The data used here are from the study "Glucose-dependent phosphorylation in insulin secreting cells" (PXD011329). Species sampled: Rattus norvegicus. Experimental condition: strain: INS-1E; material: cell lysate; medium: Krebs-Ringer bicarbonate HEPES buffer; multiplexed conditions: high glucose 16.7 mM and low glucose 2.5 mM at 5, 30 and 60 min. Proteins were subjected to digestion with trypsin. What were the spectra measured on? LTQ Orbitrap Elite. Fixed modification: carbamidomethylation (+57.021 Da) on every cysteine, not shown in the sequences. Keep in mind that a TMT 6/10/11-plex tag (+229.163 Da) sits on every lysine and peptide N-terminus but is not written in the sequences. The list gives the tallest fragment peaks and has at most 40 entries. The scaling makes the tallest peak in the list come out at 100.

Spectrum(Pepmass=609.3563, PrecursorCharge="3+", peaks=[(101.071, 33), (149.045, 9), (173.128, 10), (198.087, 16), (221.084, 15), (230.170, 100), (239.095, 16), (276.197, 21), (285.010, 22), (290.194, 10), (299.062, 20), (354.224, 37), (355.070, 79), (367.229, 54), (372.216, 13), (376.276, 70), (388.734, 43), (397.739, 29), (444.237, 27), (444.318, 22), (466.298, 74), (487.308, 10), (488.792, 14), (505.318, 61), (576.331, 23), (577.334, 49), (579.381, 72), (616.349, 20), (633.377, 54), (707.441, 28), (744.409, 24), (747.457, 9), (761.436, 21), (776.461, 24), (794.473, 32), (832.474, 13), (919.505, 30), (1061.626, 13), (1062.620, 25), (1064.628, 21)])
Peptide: HVIQSISAQQEK
Estimated probability: 0.99
Modifications: only the fixed ones | Formula: C74[13C]8H138N20[15N]2O24 | Theoretical neutral mass: 1825.0463 Da | Error: +0.4 ppm | Share of listed intensity explained: 68% | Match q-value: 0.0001
Peaks accounted for: [(376.276, "y1+"), (505.318, "y2+"), (633.377, "y3+"), (761.436, "y4+"), (832.474, "y5+"), (919.505, "y6+"), (367.229, "b1+"), (466.298, "b2+"), (579.381, "b3+"), (290.194, "b3++"), (707.441, "b4+"), (354.224, "b4++"), (794.473, "b5+"), (397.739, "b5++"), (487.308, "y2-H2O+"), (616.349, "y3-NH3+"), (744.409, "y4-NH3+"), (372.216, "y4-H2O++"), (776.461, "b5-H2O+"), (388.734, "b5-H2O++"), (488.792, "b7-H2O++"), (101.071, "imm(Q)"), (230.170, "cleaved tag")]